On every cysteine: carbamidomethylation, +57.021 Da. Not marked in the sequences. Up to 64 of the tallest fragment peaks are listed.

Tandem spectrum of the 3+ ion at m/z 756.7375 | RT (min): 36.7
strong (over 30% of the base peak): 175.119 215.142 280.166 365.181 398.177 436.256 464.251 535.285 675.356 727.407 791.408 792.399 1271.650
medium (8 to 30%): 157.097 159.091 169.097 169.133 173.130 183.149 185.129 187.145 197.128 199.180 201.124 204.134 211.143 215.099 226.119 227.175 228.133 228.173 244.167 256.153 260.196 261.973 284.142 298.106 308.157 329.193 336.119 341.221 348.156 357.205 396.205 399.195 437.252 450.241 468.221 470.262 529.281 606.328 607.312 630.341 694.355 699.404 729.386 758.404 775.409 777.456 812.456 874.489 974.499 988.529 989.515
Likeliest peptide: (pyro)-QPVGVAAIITPWNFPSAM(ox)ITR 0.90
Molecular formula: C105H162N26O28S
Calculated monoisotopic mass: 2267.1773 Da
Precursor error: +5.9 ppm
Intensity explained: 43%
Cleavages seen: 10 of 20
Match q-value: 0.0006
Protein match: Succinate-semialdehyde dehydrogenase, mitochondrial (Aldh5a1, Q8BWF0)
Position in protein: 181-201
Taxon: Mus musculus
Precursor neutral mass: 2267.191 Da
Order taken from the database: Q1-V3, I9-F14, A17-T20
Identified fragments:
W immonium	159.091
y(1)	175.119
GVA internal	228.133
a(3)	280.166
b(3)	308.157
b(4)-NH3	348.156
b(4)	365.181
y(7) 2+	396.205
a(5)	436.256
b(5)	464.251
b(6)	535.285
b(7)	606.328
y(5)	607.312
y(6)	694.355
y(7)-CH4SO	727.407
y(13) 2+	775.409
y(7)	791.408
y(11)-CH4SO	1271.650

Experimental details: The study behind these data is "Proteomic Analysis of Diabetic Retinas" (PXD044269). This one is from Mus musculus. Recorded for this sample: strain: C57BL/6J; material: retina; extract: global proteome (no glycan enrichment). Protease used: trypsin. Instrument: LTQ Orbitrap Velos, HCD.